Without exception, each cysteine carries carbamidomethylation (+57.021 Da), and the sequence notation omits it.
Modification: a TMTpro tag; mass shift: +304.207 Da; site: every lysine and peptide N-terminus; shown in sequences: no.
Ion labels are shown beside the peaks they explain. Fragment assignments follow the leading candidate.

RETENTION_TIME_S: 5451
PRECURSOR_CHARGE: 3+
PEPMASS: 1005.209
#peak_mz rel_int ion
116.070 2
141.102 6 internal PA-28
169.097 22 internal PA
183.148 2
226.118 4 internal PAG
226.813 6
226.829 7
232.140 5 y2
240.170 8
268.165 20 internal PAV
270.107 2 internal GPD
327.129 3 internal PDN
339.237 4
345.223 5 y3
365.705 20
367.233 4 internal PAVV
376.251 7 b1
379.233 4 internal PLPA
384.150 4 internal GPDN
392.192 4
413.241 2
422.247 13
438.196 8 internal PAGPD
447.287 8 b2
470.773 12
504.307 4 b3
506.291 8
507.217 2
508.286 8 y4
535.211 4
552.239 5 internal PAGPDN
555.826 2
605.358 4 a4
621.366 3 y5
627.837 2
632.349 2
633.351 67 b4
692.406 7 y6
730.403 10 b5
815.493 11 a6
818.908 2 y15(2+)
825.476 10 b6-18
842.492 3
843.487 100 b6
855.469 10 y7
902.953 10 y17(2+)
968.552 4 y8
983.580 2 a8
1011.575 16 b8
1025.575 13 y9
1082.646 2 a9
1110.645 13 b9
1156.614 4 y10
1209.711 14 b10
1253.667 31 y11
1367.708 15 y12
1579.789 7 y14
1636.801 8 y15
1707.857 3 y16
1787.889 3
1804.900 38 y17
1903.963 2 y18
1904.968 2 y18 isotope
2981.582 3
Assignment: AAGEPLPAVVPAGPDNPMGLYALYIGR - 99%
Mods: only the fixed ones | Bond coverage: 23 of 26 | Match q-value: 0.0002 | Neutral mass: 3012.605 Da | Residues the ladder does not order: P7-A8, P14-D15, G26-R27

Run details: Digest: trypsin. Run on Orbitrap Fusion Lumos.